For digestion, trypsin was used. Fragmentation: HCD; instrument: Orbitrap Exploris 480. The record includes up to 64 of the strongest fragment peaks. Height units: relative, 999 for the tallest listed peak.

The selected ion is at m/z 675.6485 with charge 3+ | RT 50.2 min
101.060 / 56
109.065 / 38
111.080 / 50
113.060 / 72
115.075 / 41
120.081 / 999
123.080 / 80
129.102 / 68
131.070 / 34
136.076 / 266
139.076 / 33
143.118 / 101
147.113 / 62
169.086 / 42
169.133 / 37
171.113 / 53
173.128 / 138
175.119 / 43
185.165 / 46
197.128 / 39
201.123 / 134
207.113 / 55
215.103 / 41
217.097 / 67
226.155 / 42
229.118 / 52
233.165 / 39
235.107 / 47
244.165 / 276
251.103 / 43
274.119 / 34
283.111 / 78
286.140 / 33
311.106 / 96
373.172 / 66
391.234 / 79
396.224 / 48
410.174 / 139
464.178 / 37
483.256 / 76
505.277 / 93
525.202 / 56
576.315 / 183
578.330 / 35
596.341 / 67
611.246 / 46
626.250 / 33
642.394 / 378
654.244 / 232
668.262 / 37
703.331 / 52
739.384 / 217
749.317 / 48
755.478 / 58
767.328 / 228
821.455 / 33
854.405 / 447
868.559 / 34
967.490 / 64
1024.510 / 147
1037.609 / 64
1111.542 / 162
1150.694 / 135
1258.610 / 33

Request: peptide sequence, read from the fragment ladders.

The precursor, m/z 675.6485 with charge state 3+, has neutral mass 2023.924 Da.

Starting from water plus a proton (19.018), the y series reads from the C-terminus:
y1 147.113: +128.095 = K
y2 244.165: +97.052 = P
y3 391.234: +147.069 = F
y4 505.277: +114.043 = N
y5 576.315: +71.038 = A
y6 739.384: +163.069 = Y
y7 854.405: +115.021 = D
y8 967.490: +113.085 = L/I
y9 1024.510: +57.020 = G
y10 1111.542: +87.032 = S
y11 1258.610: +147.068 = F
End of the y ladder to MH+: 766.32 = a gap that this step does not resolve

The b series goes from the N-terminus, and its starting value is a proton (1.007):
b2 311.106: +310.099 = a gap, perhaps M(+15.99) + Y
b3 410.174: +99.068 = V
b4 525.202: +115.028 = D
b5 654.244: +129.042 = E
b6 767.328: +113.084 = L/I

These steps get as far as [310.099]VDELFSGLDYANFPK, leaving the gaps open. Leu and Ile weigh the same, so both are written L.

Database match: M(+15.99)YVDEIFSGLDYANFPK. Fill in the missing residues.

M(+15.99)Y accounts for the 310.099 gap (calc. 310.099).
The whole peptide comes to 2023.924 Da, against 2023.924 measured.

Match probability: 99%
Identified fragments:
- 120.081: imm(F)
- 129.102: y1-H2O
- 136.076: imm(Y)
- 143.118: int GL-CO
- 147.113: y1
- 171.113: int GL
- 201.123: int LD-CO
- 207.113: int FS-CO
- 215.103: int VD
- 217.097: int FS-H2O
- 226.155: y2-H2O
- 229.118: int LD
- 235.107: int FS
- 244.165: y2
- 283.111: a2
- 286.140: int GLD
- 311.106: b2
- 373.172: int SGLD
- 391.234: y3
- 410.174: b3
- 464.178: int DYAN
- 505.277: y4
- 525.202: b4
- 576.315: y5
- 626.250: a5
- 654.244: b5
- 703.331: b6-CH4SO
- 739.384: y6
- 749.317: b6-H2O
- 767.328: b6
- 854.405: y7
- 967.490: y8
- 1024.510: y9
- 1111.542: y10
- 1258.610: y11